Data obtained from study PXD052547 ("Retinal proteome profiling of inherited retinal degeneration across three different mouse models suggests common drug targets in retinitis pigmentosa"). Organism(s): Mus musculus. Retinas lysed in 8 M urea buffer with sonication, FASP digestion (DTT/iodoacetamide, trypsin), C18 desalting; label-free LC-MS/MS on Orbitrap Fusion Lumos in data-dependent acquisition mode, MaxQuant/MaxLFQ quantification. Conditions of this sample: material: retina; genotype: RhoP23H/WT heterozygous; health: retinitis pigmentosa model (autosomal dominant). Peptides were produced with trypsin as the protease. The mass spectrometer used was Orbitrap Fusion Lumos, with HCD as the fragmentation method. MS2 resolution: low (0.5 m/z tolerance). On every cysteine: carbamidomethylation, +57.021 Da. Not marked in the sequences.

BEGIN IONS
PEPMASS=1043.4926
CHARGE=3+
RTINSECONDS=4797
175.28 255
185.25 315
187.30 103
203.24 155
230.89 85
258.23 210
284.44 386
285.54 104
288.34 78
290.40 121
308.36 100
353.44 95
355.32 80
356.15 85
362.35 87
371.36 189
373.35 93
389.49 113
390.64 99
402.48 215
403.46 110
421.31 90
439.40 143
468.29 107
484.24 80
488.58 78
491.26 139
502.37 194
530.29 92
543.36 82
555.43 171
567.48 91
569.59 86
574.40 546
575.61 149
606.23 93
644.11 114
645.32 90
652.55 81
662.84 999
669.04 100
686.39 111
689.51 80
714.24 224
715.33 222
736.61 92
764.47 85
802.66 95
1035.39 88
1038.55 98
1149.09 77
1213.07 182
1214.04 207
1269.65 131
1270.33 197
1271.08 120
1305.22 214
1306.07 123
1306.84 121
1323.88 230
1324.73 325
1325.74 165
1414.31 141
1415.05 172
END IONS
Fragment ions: no ion series assigned
Best hit: no peptide assigned
Precursor neutral mass: 3127.456 Da